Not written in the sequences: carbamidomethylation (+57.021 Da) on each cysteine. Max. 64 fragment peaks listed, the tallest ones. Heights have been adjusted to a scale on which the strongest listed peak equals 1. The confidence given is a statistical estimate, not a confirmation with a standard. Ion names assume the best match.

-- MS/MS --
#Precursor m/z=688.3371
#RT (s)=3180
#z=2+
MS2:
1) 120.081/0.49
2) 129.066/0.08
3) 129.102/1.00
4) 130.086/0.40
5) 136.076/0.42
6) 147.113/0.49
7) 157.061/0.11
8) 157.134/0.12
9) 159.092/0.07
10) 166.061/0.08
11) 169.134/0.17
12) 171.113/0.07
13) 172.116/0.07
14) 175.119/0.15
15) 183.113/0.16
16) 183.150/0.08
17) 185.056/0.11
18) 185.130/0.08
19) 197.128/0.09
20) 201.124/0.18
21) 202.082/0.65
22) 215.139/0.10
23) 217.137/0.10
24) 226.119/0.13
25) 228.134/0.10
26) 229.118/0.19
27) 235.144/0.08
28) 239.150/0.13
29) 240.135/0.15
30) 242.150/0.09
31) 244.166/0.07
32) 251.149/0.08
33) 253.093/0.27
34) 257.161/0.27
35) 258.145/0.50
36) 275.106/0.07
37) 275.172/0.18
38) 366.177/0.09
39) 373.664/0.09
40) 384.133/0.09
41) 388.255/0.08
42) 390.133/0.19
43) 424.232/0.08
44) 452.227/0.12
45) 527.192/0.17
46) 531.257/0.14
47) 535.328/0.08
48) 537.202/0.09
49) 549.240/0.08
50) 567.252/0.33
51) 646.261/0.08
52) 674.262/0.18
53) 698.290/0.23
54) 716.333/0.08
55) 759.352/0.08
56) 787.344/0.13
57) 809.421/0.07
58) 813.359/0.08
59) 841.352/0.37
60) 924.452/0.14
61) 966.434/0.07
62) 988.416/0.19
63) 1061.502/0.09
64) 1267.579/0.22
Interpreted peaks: 147.11: y1 +K | 275.17: y2 +Q | 388.26: y3 +L | 535.33: y4 +F | 809.42: y6 +ME(me) | 924.45: y7 +D | 1061.50: y8 +H | 531.26: y8(2+) | 202.08: b2 +SN | 452.23: b4 +IH | 567.25: b5 +D | 698.29: b6 +M | 841.35: b7 +E(me) | 988.42: b8 +F | 129.10: y1-18 | 130.09: y1-17 | 257.16: y2-18 | 258.15: y2-17 | 185.06: b2-17 | 549.24: b5-18 | 424.23: a4 | 813.36: a7 | 228.13: internal NI | 242.15: internal LQ | 251.15: internal IH | 253.09: internal HD | 275.11: internal ME(me) | 366.18: internal IHD | 384.13: internal HDM | 390.13: internal DME(me) | 527.19: internal HDME(me) | 537.20: internal DME(me)F | 120.08: immonium F
Candidate sequences:
1) SNIHDME(me)FLQK - high
PTMs: methylation on E7
Elemental formula: C60H94N16O19S
Precursor error: -0.4 ppm
Cleavages seen: 9 of 10
Species: Treponema denticola

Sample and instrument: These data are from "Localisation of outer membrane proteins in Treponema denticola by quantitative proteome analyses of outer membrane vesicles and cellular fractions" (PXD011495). This sample is of Treponema denticola ATCC 35405 origin. Experimental condition: strain: ATCC 35405. Peptides were produced with trypsin as the protease. The instrument used was Q Exactive.